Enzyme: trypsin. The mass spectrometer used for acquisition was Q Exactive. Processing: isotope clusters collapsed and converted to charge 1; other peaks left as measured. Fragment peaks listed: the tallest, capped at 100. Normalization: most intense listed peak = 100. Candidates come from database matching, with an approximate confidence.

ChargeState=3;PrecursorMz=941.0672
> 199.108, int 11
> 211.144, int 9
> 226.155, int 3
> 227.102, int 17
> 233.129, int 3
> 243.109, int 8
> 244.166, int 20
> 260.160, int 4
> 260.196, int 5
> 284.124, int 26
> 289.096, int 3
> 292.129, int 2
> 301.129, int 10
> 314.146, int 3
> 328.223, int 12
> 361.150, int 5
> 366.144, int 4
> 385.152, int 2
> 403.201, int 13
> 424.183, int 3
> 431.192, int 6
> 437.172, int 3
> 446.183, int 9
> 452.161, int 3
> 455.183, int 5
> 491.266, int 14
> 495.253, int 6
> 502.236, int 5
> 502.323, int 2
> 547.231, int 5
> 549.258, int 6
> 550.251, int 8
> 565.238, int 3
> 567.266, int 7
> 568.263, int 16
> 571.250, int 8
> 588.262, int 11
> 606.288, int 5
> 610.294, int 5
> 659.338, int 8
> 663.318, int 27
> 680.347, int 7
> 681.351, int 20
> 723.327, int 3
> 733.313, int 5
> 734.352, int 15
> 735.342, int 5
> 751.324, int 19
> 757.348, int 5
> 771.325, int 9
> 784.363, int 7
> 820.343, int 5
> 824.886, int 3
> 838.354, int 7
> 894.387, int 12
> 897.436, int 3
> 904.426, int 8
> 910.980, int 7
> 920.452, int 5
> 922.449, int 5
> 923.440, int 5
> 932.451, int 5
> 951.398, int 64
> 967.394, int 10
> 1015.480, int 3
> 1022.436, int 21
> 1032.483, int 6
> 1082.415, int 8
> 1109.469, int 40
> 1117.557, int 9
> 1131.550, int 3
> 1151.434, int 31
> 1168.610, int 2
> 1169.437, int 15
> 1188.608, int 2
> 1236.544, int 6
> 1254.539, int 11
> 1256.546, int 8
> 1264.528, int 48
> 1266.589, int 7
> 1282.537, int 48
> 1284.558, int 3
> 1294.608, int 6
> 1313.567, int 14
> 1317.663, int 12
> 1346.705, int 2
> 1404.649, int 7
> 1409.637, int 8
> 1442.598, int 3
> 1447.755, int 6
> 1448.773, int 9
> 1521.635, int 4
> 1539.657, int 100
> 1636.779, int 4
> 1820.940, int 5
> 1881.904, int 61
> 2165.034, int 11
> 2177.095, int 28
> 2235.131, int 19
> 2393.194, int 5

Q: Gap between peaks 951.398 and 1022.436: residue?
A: Taking the difference yields 71.038, in agreement with alanine (A), residue mass 71.037.

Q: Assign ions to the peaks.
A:
y_2 260.196
y_4 491.266
y_5 606.288
y_6 663.318
y_7 734.352
y_8 894.387
y_9 951.398
y_10 1022.436
y_11 1109.469
y_12 1256.546
y_13 1313.567
y_14 1442.598
y_15 1539.657
b_2 301.129
b_4 565.238
b_5 751.324
b_6 838.354
b_7 967.394
b_8 1082.415
b_9 1169.437
b_10 1282.537
y_15-H2O 1521.635
b_3-H2O 446.183
b_4-H2O 547.231
b_5-H2O 733.313
b_6-H2O 820.343
b_9-H2O 1151.434
b_10-H2O 1264.528
a_5 723.327
a_10 1254.539
internal PE-CO 199.108
internal LP 211.144
internal PE 227.102
internal PEG 284.124
internal AGC[Carbamidomethyl] 289.096
internal GFS 292.129
internal PEGF 431.192

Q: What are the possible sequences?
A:
1. HYYTWSEDSLPEGFSAGC[Carbamidomethyl]AGDC[Carbamidomethyl]AIK, very high, 99%

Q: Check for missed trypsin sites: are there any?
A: None present.

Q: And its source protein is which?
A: MRH domain-containing protein (NEMVEDRAFT_v1g244980, A7SFU0), residues 423 to 447.